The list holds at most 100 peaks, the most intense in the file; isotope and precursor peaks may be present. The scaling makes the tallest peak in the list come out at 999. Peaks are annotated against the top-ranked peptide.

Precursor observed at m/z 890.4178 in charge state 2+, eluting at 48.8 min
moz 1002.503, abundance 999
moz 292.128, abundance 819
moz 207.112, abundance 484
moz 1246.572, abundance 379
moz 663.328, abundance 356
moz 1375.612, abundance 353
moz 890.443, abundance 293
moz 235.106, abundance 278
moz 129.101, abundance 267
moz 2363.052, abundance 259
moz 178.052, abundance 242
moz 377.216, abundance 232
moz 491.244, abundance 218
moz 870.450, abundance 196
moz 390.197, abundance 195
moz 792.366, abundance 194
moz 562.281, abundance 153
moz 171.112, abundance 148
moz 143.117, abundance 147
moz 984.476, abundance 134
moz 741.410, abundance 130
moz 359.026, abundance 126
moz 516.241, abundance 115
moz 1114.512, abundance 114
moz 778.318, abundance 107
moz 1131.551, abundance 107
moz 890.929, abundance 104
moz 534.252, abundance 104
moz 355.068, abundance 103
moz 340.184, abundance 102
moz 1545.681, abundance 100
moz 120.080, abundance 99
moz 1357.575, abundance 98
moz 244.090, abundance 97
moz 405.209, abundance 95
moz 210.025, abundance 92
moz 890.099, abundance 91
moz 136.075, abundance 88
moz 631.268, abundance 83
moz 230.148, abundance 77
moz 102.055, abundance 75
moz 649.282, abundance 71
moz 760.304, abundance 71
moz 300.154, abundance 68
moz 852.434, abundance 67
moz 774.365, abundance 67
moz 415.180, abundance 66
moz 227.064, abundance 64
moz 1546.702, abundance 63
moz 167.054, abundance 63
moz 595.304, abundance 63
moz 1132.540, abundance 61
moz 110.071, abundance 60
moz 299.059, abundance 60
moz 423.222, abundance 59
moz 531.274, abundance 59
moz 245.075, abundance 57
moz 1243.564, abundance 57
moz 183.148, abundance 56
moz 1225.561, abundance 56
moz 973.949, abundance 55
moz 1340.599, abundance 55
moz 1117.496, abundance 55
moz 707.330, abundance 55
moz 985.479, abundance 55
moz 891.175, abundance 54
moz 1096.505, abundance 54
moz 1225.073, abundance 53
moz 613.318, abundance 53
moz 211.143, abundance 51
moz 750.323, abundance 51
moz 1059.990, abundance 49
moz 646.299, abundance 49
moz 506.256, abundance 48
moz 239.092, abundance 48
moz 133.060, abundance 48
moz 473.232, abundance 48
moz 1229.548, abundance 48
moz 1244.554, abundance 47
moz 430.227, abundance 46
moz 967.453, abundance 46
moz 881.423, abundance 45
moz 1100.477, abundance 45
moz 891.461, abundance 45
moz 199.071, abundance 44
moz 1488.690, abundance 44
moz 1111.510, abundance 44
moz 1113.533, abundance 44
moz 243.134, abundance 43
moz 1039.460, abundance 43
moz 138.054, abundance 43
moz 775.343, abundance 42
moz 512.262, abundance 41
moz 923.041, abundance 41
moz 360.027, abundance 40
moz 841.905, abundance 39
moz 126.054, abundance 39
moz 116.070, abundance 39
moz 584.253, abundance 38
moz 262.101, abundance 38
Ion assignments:
m/z 133.060: y1 +N
m/z 262.101: y2 +E
m/z 390.197: y3 +K
m/z 491.244: y4 +T
m/z 562.281: y5 +A
m/z 663.328: y6 +T
m/z 792.366: y7 +E
m/z 1002.503: y9 +PL
m/z 1131.551: y10 +E
m/z 1246.572: y11 +D
m/z 1375.612: y12 +E
m/z 1488.690: y13 +L
m/z 235.106: b2 +SF
m/z 292.128: b3 +G
m/z 405.209: b4 +L
m/z 534.252: b5 +E
m/z 649.282: b6 +D
m/z 778.318: b7 +E
m/z 1117.496: b10 +PLE
m/z 244.090: y2-H2O
m/z 245.075: y2-NH3
m/z 473.232: y4-H2O
m/z 646.299: y6-NH3
m/z 774.365: y7-H2O
m/z 775.343: y7-NH3
m/z 1113.533: y10-H2O
m/z 1114.512: y10-NH3
m/z 1229.548: y11-NH3
m/z 516.241: b5-H2O
m/z 631.268: b6-H2O
m/z 760.304: b7-H2O
m/z 207.112: a2
m/z 377.216: a4
m/z 506.256: a5
m/z 750.323: a7
m/z 143.117: internal GL-CO
m/z 171.112: internal GL
m/z 183.148: internal PL-CO
m/z 211.143: internal PL
m/z 230.148: internal TK
m/z 243.134: internal LE
m/z 300.154: internal GLE
m/z 340.184: internal EPL
m/z 415.180: internal GLED
m/z 430.227: internal ATKE
m/z 613.318: internal PLETAT
m/z 102.055: imm(E)
m/z 120.080: imm(F)
Matches:
  SFGLEDEPLETATKEN: 99%
Modifications: none
Chemical formula: C76H118N18O31
Error: +0.0 ppm
Share of listed intensity explained: 63%
Cleavages seen: 13 of 15
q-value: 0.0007
Neutral mass: 1778.821 Da
Order not shown by the fragments: S1-F2, P8-L9

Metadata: The study covers Homo sapiens and Mus musculus. No protease was used to prepare these peptides. Acquired on Q Exactive.